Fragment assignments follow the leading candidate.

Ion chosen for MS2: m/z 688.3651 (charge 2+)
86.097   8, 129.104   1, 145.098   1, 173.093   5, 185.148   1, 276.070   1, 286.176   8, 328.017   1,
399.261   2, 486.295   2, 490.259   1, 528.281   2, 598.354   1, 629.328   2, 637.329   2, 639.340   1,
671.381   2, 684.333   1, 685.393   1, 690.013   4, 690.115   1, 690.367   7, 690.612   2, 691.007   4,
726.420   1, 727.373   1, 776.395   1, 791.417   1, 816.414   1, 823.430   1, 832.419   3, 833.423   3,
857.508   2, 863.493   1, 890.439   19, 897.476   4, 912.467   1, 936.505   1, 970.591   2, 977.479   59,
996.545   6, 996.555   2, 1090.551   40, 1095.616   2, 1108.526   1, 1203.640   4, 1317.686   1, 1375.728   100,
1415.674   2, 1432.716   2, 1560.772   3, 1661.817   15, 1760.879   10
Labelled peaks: parent 1375.728 | y9 977.479 | y10 1090.551 | y8 890.439 | immonium L/I 86.097 | b3 286.176 | b2 173.093 | y11 1203.640 | y7 833.423 | b4 399.261 | b5 486.295 | y5 629.328 | y4 528.281 | y1-H2O 129.104 | y6 776.395 | a2 145.098
Likeliest peptide: TAILSGGFTYFAK, secure
PTMs: none | Molecular formula: C66H98N14O18 | Calculated mass: 1374.7184 Da | Precursor mass error: -2.0 ppm | Matched intensity: 73% | Precursor neutral mass: 1374.716 Da | Order not fixed by the main ion series: T1-A2, Y10-K13

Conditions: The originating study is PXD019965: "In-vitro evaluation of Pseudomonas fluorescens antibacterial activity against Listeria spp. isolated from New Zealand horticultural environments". Sampled organism(s): Pseudomonas fluorescens. The sample: material: cells; medium: BHI broth; time: 24 h growth; extract: whole-cell lysate, tryptic digest. Protease: trypsin. The data come from TripleTOF 6600.